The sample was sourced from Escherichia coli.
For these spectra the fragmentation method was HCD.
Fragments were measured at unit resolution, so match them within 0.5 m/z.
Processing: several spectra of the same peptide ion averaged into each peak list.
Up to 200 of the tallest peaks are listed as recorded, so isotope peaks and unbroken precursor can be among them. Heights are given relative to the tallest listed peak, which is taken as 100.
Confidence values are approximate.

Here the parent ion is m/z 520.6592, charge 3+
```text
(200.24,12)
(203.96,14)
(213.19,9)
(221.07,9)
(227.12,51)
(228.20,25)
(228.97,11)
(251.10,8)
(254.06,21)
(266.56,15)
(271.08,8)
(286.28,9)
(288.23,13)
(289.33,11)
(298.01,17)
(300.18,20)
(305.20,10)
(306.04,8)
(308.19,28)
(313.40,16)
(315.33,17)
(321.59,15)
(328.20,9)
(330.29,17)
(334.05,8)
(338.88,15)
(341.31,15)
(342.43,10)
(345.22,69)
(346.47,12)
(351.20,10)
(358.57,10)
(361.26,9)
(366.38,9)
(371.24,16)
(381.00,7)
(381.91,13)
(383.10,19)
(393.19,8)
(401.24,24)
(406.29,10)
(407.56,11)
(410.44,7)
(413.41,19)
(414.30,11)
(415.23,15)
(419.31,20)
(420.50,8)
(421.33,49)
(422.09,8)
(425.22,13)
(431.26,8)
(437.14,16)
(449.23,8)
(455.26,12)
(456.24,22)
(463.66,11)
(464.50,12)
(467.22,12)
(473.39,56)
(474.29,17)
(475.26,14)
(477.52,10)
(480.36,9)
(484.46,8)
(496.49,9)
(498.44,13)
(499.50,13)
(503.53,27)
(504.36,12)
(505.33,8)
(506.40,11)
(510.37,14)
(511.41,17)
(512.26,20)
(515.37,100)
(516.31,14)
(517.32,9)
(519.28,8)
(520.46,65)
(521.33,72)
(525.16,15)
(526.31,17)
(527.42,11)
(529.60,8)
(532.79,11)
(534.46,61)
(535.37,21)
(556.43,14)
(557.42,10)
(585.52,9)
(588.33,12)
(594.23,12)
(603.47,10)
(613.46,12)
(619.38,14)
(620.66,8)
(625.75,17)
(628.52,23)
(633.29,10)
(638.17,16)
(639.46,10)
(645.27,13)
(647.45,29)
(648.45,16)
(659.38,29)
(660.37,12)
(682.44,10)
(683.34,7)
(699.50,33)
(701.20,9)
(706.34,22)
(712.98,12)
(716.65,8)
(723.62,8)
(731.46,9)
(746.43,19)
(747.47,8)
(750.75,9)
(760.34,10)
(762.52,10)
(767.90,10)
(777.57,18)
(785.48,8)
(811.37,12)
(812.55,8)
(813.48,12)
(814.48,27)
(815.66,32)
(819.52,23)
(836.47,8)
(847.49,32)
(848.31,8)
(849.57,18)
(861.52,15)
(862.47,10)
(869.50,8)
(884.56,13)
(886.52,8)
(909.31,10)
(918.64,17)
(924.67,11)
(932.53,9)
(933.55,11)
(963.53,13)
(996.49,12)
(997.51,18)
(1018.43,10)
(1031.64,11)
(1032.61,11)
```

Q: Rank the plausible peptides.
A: AVHLLIVDALNLIR
Reliability: very high

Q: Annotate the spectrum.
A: 288.23 is y2, 308.19 is b3, 401.24 is y3, 421.33 is b4, 431.26 is b8++, 515.37 is y4, 516.31 is y4 13C, 534.46 is b5, 535.37 is b5 13C, 647.45 is b6, 648.45 is b6 13C, 699.50 is y6, 746.43 is b7, 747.47 is b7 13C, 814.48 is y7, 861.52 is b8, 862.47 is b8 13C, 932.53 is b9

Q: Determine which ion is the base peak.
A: That's y4 at m/z 515.37, in other words the last 4 residues (NLIR), charge 1+.

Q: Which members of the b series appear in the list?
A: b3, b4, b5, b6, b7, b8 and b9.

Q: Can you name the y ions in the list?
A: y2, y3, y4, y6 and y7.

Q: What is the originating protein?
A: Flap endonuclease Xni (ygdG, P38506), residues 2 to 15.